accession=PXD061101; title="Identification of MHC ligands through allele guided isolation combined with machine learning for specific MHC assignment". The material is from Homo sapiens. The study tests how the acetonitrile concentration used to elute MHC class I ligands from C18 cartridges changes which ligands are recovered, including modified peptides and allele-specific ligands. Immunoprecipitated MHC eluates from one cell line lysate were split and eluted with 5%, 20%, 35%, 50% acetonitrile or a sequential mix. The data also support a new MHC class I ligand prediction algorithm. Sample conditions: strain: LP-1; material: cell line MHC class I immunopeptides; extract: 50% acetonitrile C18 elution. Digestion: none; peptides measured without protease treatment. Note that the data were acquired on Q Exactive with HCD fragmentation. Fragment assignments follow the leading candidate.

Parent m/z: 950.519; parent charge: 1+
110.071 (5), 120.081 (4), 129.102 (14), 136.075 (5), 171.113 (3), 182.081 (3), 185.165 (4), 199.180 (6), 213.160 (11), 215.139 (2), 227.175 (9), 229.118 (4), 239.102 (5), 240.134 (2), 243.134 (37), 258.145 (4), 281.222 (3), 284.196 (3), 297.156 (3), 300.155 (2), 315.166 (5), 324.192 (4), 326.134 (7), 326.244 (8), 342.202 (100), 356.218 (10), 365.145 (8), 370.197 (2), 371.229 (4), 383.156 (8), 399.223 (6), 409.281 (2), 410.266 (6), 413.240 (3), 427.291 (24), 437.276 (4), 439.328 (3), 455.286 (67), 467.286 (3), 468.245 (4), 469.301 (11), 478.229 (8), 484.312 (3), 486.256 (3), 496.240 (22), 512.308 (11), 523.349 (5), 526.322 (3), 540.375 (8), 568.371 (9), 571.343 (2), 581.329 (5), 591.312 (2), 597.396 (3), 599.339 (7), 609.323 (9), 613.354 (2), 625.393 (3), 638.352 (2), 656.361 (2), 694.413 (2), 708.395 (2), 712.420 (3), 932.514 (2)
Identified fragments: y1 +Y at 182.081, y2 +G at 239.102, y3 +S at 326.134, y4 +G at 383.156, y5 +I at 496.240, y6 +L at 609.323, y7 +V at 708.395, b2 +LE at 243.134, b3 +V at 342.202, b4 +L at 455.286, b5 +I at 568.371, b6 +G at 625.393, b7 +S at 712.420, y4-H2O at 365.145, y5-H2O at 478.229, y6-H2O at 591.312, b4-H2O at 437.276, b7-H2O at 694.413, a2 at 215.139, a4 at 427.291, a5 at 540.375, a6 at 597.396, precursor-H2O at 932.514, int IG at 171.113, int VL-CO at 185.165, int LI-CO at 199.180, int VL at 213.160, int LI at 227.175, int EV at 229.118, int IGS-H2O at 240.134, int IGS at 258.145, int LIG at 284.196, int IGSG at 315.166, int VLI at 326.244, int LIGS at 371.229, immonium Y at 136.075
Rank 1: LEVLIGSGY
Chance of being right: 0.99
Formula: C44H71N9O14 | Calculated monoisotopic mass: 949.5120 Da | Share of listed intensity explained: 76% | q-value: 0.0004 | Observed mass: 949.512 Da | Stretches of unproven order: L1-E2